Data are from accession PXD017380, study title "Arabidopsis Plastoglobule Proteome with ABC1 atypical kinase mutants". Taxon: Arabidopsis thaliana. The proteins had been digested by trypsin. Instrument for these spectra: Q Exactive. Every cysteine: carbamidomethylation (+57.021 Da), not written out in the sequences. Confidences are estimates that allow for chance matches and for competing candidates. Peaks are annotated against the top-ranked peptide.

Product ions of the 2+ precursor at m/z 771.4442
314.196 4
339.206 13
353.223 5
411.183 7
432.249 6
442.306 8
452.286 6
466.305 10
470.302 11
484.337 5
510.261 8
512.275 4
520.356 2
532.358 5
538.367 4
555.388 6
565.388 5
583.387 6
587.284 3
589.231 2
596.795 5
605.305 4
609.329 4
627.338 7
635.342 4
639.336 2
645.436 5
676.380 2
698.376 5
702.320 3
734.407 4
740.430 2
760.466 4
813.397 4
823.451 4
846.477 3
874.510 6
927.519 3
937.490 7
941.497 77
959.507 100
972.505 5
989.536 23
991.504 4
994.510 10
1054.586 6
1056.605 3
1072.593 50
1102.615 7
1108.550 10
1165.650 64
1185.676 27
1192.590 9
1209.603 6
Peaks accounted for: 432.249 (y4), 846.477 (y8), 959.507 (y9 +P(+15.99)), 1072.593 (y10 +L), 1185.676 (y11 +L), 470.302 (b5), 583.387 (b6 +L), 941.497 (y9-H2O), 1054.586 (y10-H2O), 339.206 (b4-H2O), 452.286 (b5-H2O), 442.306 (a5), 555.388 (a6), 627.338 (int(P(+15.99)TDVVV))
Rank 1: GVSLLLP(+15.99)TDVVVADK 0.35